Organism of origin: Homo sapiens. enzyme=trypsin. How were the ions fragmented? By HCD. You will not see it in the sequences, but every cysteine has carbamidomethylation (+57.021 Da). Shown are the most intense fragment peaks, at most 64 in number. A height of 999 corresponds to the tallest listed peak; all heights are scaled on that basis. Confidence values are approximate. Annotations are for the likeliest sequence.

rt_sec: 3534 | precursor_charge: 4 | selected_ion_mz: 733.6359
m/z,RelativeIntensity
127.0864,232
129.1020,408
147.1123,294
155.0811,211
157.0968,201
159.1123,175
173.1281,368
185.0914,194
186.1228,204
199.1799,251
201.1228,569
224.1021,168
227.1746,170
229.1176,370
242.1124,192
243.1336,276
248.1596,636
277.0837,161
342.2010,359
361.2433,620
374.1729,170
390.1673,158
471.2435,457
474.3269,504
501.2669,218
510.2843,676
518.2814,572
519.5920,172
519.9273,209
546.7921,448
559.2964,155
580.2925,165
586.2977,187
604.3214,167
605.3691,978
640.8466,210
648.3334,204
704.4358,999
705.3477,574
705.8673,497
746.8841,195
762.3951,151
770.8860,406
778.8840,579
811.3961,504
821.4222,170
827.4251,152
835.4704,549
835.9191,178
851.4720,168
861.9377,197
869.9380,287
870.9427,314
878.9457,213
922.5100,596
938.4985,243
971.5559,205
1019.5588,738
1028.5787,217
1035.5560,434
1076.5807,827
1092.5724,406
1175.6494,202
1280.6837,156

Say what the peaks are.
127.09: internal GP-CO
129.10: y1-H2O
147.11: y1
155.08: internal GP
157.10: internal VG
173.13: a2
185.09: internal PS
186.12: internal GK
199.18: internal LL-CO
201.12: b2
224.10: internal GPS-H2O
227.17: internal LL
229.12: internal DL
242.11: internal GPS
243.13: internal LE
248.16: y2
342.20: internal DLL
361.24: y3
374.17: internal LEM
471.24: internal DLLE
474.33: y4
501.27: b5
518.28: y9²⁺
546.79: y10²⁺
605.37: y5
640.85: b11²⁺
648.33: b6
704.44: y6
770.89: b13²⁺
811.40: b7
827.43: b14²⁺
851.47: y7
861.94: b15-H2O²⁺
870.94: b15²⁺
938.50: y8
971.56: y9-CH4SO
1028.58: y10-CH4SO
1035.56: y9
1092.57: y10
1280.68: b11

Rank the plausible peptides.
VTGKDFYKDLLEMLSVGPSM[Oxidation]VMILTK
Confidence: 90%
Other candidates: VTGKDFYKDLLEM[Oxidation]LSVGPSMVMILTK, 10%

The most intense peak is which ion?
The peak at m/z 704.4358 comes from y6, that is, the last 6 residues (VMILTK), charge 1+.

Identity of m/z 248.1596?
Ion y2 is the peak at m/z 248.1596: the last 2 residues (TK), charge 1+.

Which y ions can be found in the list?
y1, y2, y3, y4, y5, y6, y7, y8, y9 and y10.

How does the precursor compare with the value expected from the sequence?
Calculated m/z: 733.6375; error: -2.1 ppm.